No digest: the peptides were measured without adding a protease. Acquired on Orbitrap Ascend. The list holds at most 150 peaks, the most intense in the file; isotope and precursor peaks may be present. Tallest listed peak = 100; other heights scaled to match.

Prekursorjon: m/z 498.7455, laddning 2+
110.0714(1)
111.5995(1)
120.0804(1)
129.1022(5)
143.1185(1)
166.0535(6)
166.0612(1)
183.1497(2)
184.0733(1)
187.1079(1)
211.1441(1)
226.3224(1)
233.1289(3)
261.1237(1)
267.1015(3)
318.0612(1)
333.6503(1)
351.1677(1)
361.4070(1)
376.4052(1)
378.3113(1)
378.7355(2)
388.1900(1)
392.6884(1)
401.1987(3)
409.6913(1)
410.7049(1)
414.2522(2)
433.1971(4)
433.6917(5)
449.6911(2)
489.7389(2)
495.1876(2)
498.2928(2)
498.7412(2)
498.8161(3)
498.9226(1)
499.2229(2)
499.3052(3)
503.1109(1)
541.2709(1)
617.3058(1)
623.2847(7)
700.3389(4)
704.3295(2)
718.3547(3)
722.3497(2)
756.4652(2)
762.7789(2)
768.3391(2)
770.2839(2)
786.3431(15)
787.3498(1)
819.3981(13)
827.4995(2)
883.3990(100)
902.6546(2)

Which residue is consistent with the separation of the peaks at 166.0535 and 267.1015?
The step is 101.0480; threonine (T) has residue mass 101.0477 and matches it.

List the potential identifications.
IPYKGGNTM(+15.99) (firm)

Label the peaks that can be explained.
- 166.0535: y1
- 267.1015: y2
- 495.1876: y5
- 623.2847: y6
- 786.3431: y7
- 883.3990: y8
- 211.1441: b2
- 722.3497: y7-CH4SO
- 768.3391: y7-H2O
- 819.3981: y8-CH4SO
- 433.1971: y8-H2O 2+
- 433.6917: y8-NH3 2+
- 183.1497: a2
- 489.7389: prec-H2O 2+
- 233.1289: internal PY-CO
- 261.1237: internal PY
- 617.3058: internal PYKGGN
- 787.3498: y7 13C

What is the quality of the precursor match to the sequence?
The calculated m/z comes out at 498.7446, for an error of +1.8 ppm.

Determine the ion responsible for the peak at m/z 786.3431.
The ion at m/z 786.3431 is y7, corresponding to the last 7 residues (YKGGNTM), charge 1+.

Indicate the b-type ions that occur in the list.
b2.